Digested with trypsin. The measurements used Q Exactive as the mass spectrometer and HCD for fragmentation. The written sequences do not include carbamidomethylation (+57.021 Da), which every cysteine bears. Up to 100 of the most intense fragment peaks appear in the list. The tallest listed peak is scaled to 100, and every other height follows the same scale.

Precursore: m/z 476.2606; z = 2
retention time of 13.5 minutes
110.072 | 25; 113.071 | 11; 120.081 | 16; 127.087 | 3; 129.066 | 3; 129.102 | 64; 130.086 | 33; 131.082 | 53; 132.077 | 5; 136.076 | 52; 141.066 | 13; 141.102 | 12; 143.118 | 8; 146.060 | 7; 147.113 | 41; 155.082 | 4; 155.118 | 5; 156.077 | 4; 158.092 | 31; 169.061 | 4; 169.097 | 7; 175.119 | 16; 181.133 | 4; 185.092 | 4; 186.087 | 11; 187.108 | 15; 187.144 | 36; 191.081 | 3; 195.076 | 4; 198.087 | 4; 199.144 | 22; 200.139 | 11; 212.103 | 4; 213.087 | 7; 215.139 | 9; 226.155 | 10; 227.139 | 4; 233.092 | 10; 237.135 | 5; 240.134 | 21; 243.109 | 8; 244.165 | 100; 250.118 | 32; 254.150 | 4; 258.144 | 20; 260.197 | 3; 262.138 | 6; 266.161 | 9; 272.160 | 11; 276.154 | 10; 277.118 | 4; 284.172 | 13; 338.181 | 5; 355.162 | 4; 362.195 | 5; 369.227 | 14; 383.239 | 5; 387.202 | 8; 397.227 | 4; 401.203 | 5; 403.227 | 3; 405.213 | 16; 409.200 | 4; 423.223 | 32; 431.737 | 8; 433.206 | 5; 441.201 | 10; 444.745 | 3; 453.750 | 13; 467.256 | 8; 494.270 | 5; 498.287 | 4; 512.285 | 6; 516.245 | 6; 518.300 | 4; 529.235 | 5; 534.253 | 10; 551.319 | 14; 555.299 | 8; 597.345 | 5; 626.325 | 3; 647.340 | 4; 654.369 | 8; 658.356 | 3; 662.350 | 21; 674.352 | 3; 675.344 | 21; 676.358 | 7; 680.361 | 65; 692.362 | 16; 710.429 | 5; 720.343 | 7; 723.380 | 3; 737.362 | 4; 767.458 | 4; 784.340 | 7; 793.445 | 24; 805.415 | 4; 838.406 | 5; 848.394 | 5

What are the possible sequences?
1) KEFIETGK	0.95

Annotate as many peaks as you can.
imm(F): 120.081
y1-H2O: 129.102
y1-NH3: 130.086
y1: 147.113
y2-NH3: 187.108
b2-H2O: 240.134
b2: 258.144
b3-H2O: 387.202
b3: 405.213
parent-H2O^2+: 467.256
b4: 518.300
b5: 647.340
b7: 805.415
Apparently also in the isolation window: NYYEVHK/2 at m/z 476.73, with y2 284.172, y3 383.239, y4 512.285, y5 675.344, y6 838.406